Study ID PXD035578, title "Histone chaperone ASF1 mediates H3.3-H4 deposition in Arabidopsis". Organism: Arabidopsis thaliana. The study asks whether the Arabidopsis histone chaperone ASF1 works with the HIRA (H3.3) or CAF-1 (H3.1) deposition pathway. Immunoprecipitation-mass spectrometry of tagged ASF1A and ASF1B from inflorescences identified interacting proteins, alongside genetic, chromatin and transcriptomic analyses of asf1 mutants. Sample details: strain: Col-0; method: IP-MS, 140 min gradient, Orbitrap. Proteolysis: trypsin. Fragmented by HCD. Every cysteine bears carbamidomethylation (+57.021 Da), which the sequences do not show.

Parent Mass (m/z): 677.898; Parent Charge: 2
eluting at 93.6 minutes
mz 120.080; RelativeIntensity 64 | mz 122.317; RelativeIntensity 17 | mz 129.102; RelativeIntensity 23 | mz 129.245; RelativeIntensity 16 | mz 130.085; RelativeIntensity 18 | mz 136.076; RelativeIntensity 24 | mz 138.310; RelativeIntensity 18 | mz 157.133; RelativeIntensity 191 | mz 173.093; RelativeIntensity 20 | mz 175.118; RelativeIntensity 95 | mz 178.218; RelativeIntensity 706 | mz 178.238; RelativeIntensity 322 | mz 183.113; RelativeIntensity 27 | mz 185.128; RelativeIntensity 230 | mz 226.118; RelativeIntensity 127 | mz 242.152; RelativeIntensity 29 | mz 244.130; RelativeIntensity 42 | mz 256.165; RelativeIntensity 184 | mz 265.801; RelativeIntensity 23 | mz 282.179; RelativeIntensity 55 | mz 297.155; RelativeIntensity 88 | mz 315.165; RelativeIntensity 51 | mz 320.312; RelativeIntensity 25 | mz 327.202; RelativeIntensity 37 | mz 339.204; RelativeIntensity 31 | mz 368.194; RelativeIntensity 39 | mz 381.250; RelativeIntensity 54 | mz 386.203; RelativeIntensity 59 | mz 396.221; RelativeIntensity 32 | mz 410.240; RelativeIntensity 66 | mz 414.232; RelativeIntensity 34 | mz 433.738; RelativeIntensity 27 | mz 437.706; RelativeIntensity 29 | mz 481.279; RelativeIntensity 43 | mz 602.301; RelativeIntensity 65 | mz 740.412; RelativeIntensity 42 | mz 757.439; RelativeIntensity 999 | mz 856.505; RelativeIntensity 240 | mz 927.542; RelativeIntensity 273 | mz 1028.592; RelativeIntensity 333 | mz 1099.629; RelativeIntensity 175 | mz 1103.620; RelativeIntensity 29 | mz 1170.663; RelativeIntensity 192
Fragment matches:
m/z 157.13: a2
m/z 173.09: int AT
m/z 175.12: y1
m/z 185.13: b2
m/z 226.12: int AAT-H2O
m/z 244.13: int AAT
m/z 256.17: b3
m/z 282.18: int PAL
m/z 315.17: int AATA
m/z 327.20: b4
m/z 339.20: int AVPA
m/z 381.25: int VPAL
m/z 410.24: b5-H2O
m/z 481.28: b6-H2O
m/z 740.41: y7-NH3
m/z 757.44: y7
m/z 856.51: y8
m/z 927.54: y9
m/z 1028.59: y10
m/z 1099.63: y11
m/z 1170.66: y12
Match: AIAATAVPALVMAR (99%)
Modified residues: none | Calculated mass: 1353.7802 Da | Share of listed intensity explained: 67% | Bond coverage: 7 of 13 | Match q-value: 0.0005 | Termini: one end was not made by the enzyme | Residues whose order the peaks leave open: A1-I2, P8-A13